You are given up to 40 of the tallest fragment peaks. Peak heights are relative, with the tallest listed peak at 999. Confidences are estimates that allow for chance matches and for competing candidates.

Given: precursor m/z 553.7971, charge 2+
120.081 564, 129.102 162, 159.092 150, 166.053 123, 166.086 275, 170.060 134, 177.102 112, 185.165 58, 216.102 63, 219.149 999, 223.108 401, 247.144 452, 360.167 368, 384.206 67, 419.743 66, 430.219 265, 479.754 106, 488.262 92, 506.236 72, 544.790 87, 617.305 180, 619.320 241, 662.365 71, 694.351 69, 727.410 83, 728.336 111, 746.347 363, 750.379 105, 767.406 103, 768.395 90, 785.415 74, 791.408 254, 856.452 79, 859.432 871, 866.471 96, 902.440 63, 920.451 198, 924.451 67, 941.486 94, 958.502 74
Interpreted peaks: 166.086 is y1 +F | 223.108 is y2 +G | 785.415 is b7 | 767.406 is b7-18 | 768.395 is b7-17 | 384.206 is b7-18^2 | 866.471 is b8-18 | 544.790 is precursor-18^2 | 120.081 is immonium F
Candidates:
- QQKVAETVGF (confidence 0.90)
Mods: none | Chemical formula: C49H79N13O16 | Calculated mass: 1105.5768 Da | Explained intensity: 22% | Order taken from the database: Q1-T7
Likely co-fragmented peptide: WEEVRGALM(ox), 2+, precursor 553.77. Ions: 166.053 is y1 | 662.365 is y6 | 791.408 is y7 | 920.451 is y8 | 941.486 is b8

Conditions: The biological material was derived from Homo sapiens. Conditions of this sample: extract: HLA-I bound peptides (immunoprecipitation). Prep note: protease digestion skipped. Acquisition: HCD on Orbitrap Fusion Lumos.